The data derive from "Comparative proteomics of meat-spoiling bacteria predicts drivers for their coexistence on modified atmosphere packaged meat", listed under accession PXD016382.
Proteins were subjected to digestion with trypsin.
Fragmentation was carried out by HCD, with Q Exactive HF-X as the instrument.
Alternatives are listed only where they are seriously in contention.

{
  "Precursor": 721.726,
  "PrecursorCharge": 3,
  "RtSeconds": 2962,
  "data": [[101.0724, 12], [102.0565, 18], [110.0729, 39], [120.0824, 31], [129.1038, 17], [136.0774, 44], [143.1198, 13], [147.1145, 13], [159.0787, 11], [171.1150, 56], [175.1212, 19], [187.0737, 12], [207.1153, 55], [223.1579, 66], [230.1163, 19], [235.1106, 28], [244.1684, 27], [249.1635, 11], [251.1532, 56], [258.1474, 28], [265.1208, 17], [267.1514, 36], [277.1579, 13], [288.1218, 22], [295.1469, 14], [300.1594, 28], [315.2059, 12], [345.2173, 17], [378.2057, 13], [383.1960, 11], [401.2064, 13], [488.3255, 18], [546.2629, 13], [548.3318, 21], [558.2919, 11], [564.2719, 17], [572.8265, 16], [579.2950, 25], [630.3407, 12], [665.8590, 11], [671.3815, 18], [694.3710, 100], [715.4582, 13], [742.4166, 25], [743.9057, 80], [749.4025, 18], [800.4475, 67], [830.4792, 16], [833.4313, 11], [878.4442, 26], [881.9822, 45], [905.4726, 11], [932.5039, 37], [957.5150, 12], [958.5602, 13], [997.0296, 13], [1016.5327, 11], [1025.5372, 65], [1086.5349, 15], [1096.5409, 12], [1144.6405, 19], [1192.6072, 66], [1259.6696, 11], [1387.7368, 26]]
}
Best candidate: IGETYLVGAN[Deamidated]GEKDNITVLR - very high
Modified residues: deamidation on N10
Molecular formula: C94H155N25O33
Intensity explained: 56%
Cleavages seen: 14 of 19
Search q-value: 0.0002
Neutral mass: 2162.156 Da
Order not fixed by the main ion series: G11-K13, N15-I16, T17-L19
Fragment assignments: 175.12 (y1); 488.33 (y4); 715.46 (y6); 830.48 (y7); 1144.64 (y10); 572.83 (y10++); 1259.67 (y11); 630.34 (y11++); 665.86 (y12++); 1387.74 (y13); 694.37 (y13++); 743.91 (y14++); 800.45 (y15++); 881.98 (y16++); 932.50 (y17++); 997.03 (y18++); 1025.54 (y19++); 171.12 (b2); 300.16 (b3); 401.21 (b4); 564.27 (b5); 1016.53 (y19-H2O++); 383.20 (b4-H2O); 546.26 (b5-H2O); 143.12 (a2); 159.08 (internal GE-CO); 187.07 (internal GE); 249.16 (internal YL-CO); 258.15 (internal EK); 265.12 (internal TY); 277.16 (internal YL); 288.12 (internal GET); 378.21 (internal TYL); 102.06 (imm. E); 136.08 (imm. Y)